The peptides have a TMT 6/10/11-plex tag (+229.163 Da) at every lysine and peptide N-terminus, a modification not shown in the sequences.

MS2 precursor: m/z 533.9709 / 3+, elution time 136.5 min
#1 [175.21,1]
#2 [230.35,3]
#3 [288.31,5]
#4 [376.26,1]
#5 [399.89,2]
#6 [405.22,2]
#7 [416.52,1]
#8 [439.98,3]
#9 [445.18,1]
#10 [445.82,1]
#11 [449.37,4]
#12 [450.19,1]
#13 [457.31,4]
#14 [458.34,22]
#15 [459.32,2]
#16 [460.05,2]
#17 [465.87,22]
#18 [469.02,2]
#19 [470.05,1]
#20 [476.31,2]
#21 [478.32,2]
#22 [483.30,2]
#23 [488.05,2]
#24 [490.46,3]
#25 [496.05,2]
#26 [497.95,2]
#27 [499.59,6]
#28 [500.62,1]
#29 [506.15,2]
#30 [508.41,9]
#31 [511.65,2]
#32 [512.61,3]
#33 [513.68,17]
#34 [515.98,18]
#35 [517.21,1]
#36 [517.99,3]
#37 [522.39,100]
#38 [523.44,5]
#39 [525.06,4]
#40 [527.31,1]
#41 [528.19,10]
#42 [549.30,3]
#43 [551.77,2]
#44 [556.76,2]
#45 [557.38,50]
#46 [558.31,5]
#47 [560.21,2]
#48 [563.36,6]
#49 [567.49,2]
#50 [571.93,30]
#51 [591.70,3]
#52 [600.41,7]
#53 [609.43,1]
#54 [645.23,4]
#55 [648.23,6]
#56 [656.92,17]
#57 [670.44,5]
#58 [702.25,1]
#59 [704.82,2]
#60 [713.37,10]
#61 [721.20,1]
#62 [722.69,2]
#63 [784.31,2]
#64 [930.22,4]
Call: ASGAEGNNIVGLLR (99%)
PTMs: only the fixed ones
Monoisotopic mass: 1598.8943 Da
Bonds covered: 8 of 13
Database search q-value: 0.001
Protein match: Hexokinase-4 (Gck, P52792)
Protein positions: 173-186
Order taken from the database: A1-A4, G6-N8
Labelled peaks:
288.31,y2
458.34,y4
557.38,y5
670.44,y6
478.32,y9^2+
515.98,b4
645.23,b5
465.87,b8^2+
522.39,b9^2+
571.93,b10^2+
600.41,b11^2+
656.92,b12^2+
713.37,b13^2+
513.68,b9-H2O^2+ or b9-NH3^2+
528.19,precursor-H2O^3+
459.32,y4 isotope
558.31,y5 isotope

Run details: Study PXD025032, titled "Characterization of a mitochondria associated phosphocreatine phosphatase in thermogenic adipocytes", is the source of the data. In terms of species, the sample is from Mus musculus. The study asks what enzyme drives futile creatine cycling in thermogenic fat cells. A purified mitochondrial fraction with phosphocreatine hydrolase activity was analysed by quantitative proteomics, identifying TNAP, and adipose tissue from mice with adipocyte TNAP depletion was compared with controls. Samples were TMTpro-multiplexed, so each run holds several conditions. Proteins were proteolysed with trypsin. Instrument = Orbitrap Fusion Lumos; fragmentation = CID. Low-resolution MS/MS; allow 0.5 m/z on fragment masses.